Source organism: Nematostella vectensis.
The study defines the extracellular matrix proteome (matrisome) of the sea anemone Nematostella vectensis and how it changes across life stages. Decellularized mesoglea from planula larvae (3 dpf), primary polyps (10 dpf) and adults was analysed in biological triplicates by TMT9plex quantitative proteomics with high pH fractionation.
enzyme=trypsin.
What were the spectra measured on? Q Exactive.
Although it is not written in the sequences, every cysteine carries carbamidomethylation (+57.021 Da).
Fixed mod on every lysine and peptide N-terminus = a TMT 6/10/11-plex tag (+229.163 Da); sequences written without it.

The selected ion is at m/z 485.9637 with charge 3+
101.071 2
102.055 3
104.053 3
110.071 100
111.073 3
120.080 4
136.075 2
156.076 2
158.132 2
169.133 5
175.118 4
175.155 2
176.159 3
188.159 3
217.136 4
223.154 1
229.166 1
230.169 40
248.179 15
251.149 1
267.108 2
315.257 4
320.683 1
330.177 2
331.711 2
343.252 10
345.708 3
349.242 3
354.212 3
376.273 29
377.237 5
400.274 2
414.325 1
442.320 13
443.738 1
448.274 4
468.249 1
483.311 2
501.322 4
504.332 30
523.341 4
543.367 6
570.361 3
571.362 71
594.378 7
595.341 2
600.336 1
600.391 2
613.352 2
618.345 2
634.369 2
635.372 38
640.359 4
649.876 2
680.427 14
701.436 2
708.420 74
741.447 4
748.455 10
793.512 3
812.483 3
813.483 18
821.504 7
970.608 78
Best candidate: LVEHLMQK [99%]
Formula: C60[13C]8H116N14[15N]2O16S
Theoretical neutral mass: 1454.8685 Da
Share of listed intensity explained: 69%
Cleavages seen: 7 of 7
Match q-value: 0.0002
From protein: Dynamin N-terminal domain-containing protein (NEMVEDRAFT_v1g237989, A7RG14)
Protein positions: 592-599
Observed mass: 1454.869 Da
Peak assignments:
101.071 2 immonium Q
102.055 3 immonium E
104.053 3 immonium M
110.071 100 immonium H
111.073 3 immonium H isotope
120.080 4 unknown
136.075 2 unknown
156.076 2 unknown
158.132 2 unknown
169.133 5 unknown
175.118 4 unknown
175.155 2 unknown
176.159 3 unknown
188.159 3 unknown
217.136 4 unknown
223.154 1 internal HL-CO
229.166 1 unknown
230.169 40 tag ion
248.179 15 unknown
251.149 1 internal HL
267.108 2 internal EH
315.257 4 a1
320.683 1 unknown
330.177 2 unknown
331.711 2 unknown
343.252 10 b1
345.708 3 b4-H2O(2+)
349.242 3 unknown
354.212 3 unknown
376.273 29 y1
377.237 5 unknown
400.274 2 unknown
414.325 1 a2
442.320 13 b2
443.738 1 unknown
448.274 4 unknown
468.249 1 unknown
483.311 2 unknown
501.322 4 unknown
504.332 30 y2
523.341 4 unknown
543.367 6 a3
570.361 3 unknown
571.362 71 b3
594.378 7 unknown
595.341 2 unknown
600.336 1 unknown
600.391 2 unknown
613.352 2 unknown
618.345 2 y3-NH3
634.369 2 unknown
635.372 38 y3
640.359 4 unknown
649.876 2 unknown
680.427 14 a4
701.436 2 unknown
708.420 74 b4
741.447 4 unknown
748.455 10 y4
793.512 3 a5
812.483 3 unknown
813.483 18 unknown
821.504 7 b5
970.608 78 unknown